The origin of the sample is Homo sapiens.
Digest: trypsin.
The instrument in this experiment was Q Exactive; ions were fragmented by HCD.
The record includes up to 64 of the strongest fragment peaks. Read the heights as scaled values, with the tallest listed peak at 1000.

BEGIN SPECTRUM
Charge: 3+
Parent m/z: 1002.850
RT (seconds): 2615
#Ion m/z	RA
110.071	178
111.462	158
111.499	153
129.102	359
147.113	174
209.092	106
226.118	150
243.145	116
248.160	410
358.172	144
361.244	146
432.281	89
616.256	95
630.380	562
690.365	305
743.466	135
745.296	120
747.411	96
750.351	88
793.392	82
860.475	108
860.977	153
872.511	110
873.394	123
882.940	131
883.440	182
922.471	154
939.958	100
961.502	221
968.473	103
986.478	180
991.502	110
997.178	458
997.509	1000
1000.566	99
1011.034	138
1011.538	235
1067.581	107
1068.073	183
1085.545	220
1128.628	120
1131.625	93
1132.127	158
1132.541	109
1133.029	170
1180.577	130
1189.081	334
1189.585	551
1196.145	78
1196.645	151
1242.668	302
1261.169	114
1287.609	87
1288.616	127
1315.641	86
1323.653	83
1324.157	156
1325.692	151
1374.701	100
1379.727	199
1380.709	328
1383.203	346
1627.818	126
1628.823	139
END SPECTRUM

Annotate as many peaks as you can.
147.113	y1 +K
248.160	y2 +T
361.244	y3 +L
432.281	y4 +A
630.380	y6 +PT
743.466	y7 +L
872.511	y8 +E
1000.566	y9 +Q
1128.628	y10 +Q
1242.668	y11 +N
1379.727	y12 +H
690.365	y12++
860.475	y15++ +NIL
961.502	y17++ +SN(+0.98)
1011.034	y18++ +V
1067.581	y19++ +L
1131.625	y20++ +K
1196.145	y21++ +E
243.145	b2 +NK
358.172	b3 +D
616.256	b5 +EE
745.296	b6 +E
873.394	b7 +K
986.478	b8 +L
1085.545	b9 +V
1287.609	b11 +SN(+0.98)
1627.818	b14 +NIL
882.940	b15++ +H
939.958	b16++ +N
1132.541	b19++ +QQE
1189.081	b20++ +L
1323.653	b23++ +PTA
129.102	y1-H2O
226.118	b2-NH3
968.473	b8-H2O
1180.577	b20-NH3++
997.178	parent-NH3+++
110.071	imm(H)
860.977	y15++ iso1
883.440	b15++ iso1
997.509	parent-NH3+++ iso1
1011.538	y18++ iso1
1132.127	y20++ iso1
1189.585	b20++ iso1
1196.645	y21++ iso1
1288.616	b11 iso1
1324.157	b23++ iso1
1628.823	b14 iso1

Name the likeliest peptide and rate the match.
NKDEEEKLVSN(+0.98)NILHNQQELPTALTK
Confidence: 95%

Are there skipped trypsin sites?
Missed after K2 and K7; count 2.

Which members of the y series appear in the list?
y1, y2, y3, y4, y6, y7, y8, y9, y10, y11, y12, y15, y17, y18, y19, y20 and y21.

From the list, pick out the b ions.
b2, b3, b5, b6, b7, b8, b9, b11, b14, b15, b16, b19, b20 and b23.

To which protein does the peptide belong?
Reticulon-4 (RTN4, Q9NQC3), residues 327 to 352.